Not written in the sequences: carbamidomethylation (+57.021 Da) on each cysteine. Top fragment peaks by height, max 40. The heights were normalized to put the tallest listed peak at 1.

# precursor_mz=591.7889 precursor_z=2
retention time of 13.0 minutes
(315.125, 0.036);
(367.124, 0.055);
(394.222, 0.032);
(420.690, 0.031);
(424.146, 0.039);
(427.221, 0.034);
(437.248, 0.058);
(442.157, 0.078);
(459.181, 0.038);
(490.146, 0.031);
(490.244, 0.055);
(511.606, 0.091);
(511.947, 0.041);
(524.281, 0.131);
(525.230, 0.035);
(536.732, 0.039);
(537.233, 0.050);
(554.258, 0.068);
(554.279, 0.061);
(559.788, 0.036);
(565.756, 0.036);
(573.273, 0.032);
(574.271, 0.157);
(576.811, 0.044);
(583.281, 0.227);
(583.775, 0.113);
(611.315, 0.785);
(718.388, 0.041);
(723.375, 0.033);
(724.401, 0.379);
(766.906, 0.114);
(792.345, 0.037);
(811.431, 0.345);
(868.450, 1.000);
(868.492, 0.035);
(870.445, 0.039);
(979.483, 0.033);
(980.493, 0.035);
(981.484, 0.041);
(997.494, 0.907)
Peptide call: GQEGSISSVYR [0.99]
Formula: C49H79N15O19
Monoisotopic mass: 1181.5677 Da
Bond coverage: 7 of 10
Order taken from the database: G1-Q2, V9-R11
Annotation: b3 (315.125); y3 (437.248); b5-NH3 (442.157); b5 (459.181); y9-H2O++ (490.244); y4 (524.281); b6-H2O (554.258); y10-H2O++ (554.279); precursor-NH3++ (583.281); y5 (611.315); y6 (724.401); y7 (811.431); y8 (868.450); y9-H2O (979.483); y9-H2O isotope (980.493); y9 (997.494)

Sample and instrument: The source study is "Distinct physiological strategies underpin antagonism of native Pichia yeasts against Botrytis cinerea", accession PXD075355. Organisms in this study: Pichia kudriavzevii and Pichia kluyveri. Conditions of this sample: material: cells from culture; treatment: mono-culture. Enzyme: trypsin. Which instrument? timsTOF Pro.